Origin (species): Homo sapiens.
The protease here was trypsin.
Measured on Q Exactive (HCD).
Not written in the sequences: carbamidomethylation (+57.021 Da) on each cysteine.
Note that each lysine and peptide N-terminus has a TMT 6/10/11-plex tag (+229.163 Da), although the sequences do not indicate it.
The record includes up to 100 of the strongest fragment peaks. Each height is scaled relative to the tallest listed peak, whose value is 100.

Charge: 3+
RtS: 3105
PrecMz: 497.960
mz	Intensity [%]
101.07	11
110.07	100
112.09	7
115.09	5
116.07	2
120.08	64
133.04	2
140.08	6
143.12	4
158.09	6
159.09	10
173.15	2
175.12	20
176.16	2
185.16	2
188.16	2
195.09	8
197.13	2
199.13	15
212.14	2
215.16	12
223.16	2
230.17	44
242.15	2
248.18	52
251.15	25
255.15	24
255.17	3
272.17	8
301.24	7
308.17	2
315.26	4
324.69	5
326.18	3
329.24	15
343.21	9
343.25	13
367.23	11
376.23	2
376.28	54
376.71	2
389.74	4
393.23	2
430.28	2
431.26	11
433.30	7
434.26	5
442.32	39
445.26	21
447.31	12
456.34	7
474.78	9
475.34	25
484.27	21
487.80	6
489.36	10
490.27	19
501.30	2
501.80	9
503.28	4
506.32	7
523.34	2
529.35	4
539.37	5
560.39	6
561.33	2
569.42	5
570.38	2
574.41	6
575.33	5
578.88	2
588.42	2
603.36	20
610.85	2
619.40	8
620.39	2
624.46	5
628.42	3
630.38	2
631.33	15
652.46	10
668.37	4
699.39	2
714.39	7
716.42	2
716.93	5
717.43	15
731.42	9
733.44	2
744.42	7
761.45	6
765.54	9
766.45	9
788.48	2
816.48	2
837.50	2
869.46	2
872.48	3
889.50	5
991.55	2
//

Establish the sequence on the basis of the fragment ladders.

The precursor has m/z 497.960 and charge 3+, which gives a neutral mass of 1490.858 Da.

y series, C-terminal residue first, counted from water plus a proton (19.018):
y1 175.12: +156.10 = R
y2 272.17: +97.05 = P
y3 343.21: +71.04 = A
y4 490.27: +147.06 = F
y5 603.36: +113.09 = L/I
y6 731.42: +128.06 = Q
y8 991.55: +260.13 = a gap that may be L/I + M(+15.99), or P + Y (this step gives no order)
The whole peptide (MH+) lies 500.32 above the last y ion, matching a gap that this step does not resolve

b series, N-terminal residue first, counted from a proton (1.007):
b2 501.30: +500.29 = a gap that may be D + R, after taking off the terminal +229.16 (this step gives no order)
b4 761.45: +260.15 = a gap that may be F + L/I (this step gives no order)
b5 889.50: +128.05 = Q

Result: <gap 500.29><gap 260.15>QLFAPR, incomplete where a mass is shown. Mass does not tell L from I, so L stands for either.

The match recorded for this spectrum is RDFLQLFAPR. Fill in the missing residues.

500.29 Da is (+229.16)-RD, whose residues add up to 500.291.
260.15 Da is FL, whose residues add up to 260.152.
Its calculated mass is 1490.856 Da, and the precursor gives 1490.858.

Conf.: 99%
Peak assignments: immonium Q 101.07, immonium R-NH3 112.09, immonium F 120.08, y1-NH3 158.09, y1 175.12, intact tag 230.17, b2-H2O++ 242.15, b2++ 251.15, y2-NH3 255.15, y2 272.17, b3++ 324.69, y3-NH3 326.18, y3 343.21, b5++ 445.26, b2-NH3 484.27, y4 490.27, b2 501.30, b6++ 501.80, b7++ 575.33, y5 603.36, b8++ 610.85, b3-NH3 631.33, y6-NH3 714.39, y6 731.42, b4-NH3 744.42, b4 761.45, b5-NH3 872.48, b5 889.50, y8 991.55